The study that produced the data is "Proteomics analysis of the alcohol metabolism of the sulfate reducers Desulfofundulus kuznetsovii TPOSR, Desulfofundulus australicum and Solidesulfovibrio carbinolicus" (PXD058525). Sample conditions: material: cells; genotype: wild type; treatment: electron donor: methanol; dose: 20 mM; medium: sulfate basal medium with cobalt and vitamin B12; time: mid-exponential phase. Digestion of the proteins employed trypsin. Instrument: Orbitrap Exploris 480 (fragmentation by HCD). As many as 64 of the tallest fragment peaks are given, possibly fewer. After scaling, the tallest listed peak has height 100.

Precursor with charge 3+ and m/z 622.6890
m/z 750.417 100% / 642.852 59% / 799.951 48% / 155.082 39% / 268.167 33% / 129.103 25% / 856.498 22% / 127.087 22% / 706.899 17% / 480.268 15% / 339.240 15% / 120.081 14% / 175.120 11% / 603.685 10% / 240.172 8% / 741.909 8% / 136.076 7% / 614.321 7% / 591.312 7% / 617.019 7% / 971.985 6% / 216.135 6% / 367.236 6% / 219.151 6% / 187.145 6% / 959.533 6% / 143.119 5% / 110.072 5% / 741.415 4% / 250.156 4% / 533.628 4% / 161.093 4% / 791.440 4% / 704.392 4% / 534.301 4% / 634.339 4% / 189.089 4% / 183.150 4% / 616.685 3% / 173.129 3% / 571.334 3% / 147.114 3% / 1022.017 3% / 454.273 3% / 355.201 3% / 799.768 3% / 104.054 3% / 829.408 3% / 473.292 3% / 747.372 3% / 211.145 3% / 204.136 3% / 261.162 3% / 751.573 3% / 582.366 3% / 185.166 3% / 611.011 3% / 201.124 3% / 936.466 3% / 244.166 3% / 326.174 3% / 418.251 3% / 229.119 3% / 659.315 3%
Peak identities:
175.120,y1+ +R
418.251,y3+ +SR
959.533,y8+
480.268,y8++
642.852,y11++ +PLD
706.899,y12++ +K
750.417,y13++ +S
799.951,y14++ +V
856.498,y15++ +L
571.334,y15+++
603.685,y16+++ +P
155.082,b2+ +GP
268.167,b3+ +L
367.236,b4+ +V
454.273,b5+ +S
582.366,b6+ +K
659.315,y5-NH3+
634.339,y11-NH3++
741.415,y13-H2O++
741.909,y13-NH3++
791.440,y14-NH3++
250.156,b3-H2O+
127.087,a2+
240.172,a3+
339.240,a4+
616.685,prec-H2O+++
617.019,prec-NH3+++
183.150,internal PL-CO
201.124,internal LD-CO
211.145,internal PL
216.135,internal SK
229.119,internal LD
326.174,internal PLD
Hits: {"GPLVSKPLDALVEESRR": 0.99}
Modifications: none
Molecular formula: C81H140N24O26
Calculated mass: 1865.0371 Da
Share of listed intensity explained: 76%
Bond coverage: 9 of 16
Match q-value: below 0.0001
Protein match: Ribosomal protein uS12 methylthiotransferase RimO (rimO, A0A4V0YQE2)
Residues: 161-177